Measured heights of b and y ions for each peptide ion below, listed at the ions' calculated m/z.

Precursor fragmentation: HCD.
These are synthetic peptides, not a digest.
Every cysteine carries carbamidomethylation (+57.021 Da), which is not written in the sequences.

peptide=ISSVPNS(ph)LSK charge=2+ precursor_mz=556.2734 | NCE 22
147.113(3.0) [y1]
201.123(31.0) [b2]
288.155(6.0) [b3]
363.165(6.0) [y6++]
387.224(15.0) [b4]
456.215(3.0) [y8++]
499.731(4.0) [y9++]
725.323(100.0) [y6]
824.391(5.0) [y7]
911.423(47.0) [y8]
998.455(26.0) [y9]

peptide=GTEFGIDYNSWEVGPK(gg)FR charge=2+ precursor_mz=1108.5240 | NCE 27
159.076(3.0) [b2]
175.119(6.0) [y1]
288.119(8.0) [b3]
322.187(9.0) [y2]
435.187(5.0) [b4]
492.209(9.0) [b5]
605.293(8.0) [b6]
661.378(26.0) [y4]
718.399(100.0) [y5]
720.320(7.0) [b7]
806.381(3.0) [y12++]
817.468(39.0) [y6]
862.923(1.0) [y13++]
883.383(5.0) [b8]
891.434(10.0) [y14++]
946.510(39.0) [y7]
964.968(13.0) [y15++]
997.426(4.0) [b9]
1029.489(5.0) [y16++]
1080.013(2.0) [y17++]
1084.458(5.0) [b10]
1132.590(27.0) [y8]
1219.622(31.0) [y9]
1333.665(38.0) [y10]
1399.580(4.0) [b12]
1496.728(23.0) [y11]
1498.649(6.0) [b13]
1611.755(44.0) [y12]
1724.839(4.0) [y13]
1781.861(9.0) [y14]

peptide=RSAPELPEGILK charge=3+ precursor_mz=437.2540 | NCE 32
147.113(7.0) [y1]
206.619(4.0) [b4++]
260.197(7.0) [y2]
271.140(1.0) [b5++]
315.178(24.0) [b3]
328.703(21.0) [y6++]
373.281(1.0) [y3]
412.230(2.0) [b4]
430.302(10.0) [y4]
541.273(100.0) [b5]
559.345(9.0) [y5]
654.357(11.0) [b6]
656.398(42.0) [y6]
769.482(2.0) [y7]

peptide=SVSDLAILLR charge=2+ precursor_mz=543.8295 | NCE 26
175.119(4.0) [y1]
187.108(48.0) [b2]
274.140(6.0) [b3]
288.203(8.0) [y2]
349.750(2.0) [y6++]
389.167(9.0) [b4]
401.287(16.0) [y3]
450.779(3.0) [y8++]
502.251(5.0) [b5]
514.371(22.0) [y4]
573.288(4.0) [b6]
585.408(39.0) [y5]
686.372(2.0) [b7]
698.492(13.0) [y6]
813.519(12.0) [y7]
900.551(100.0) [y8]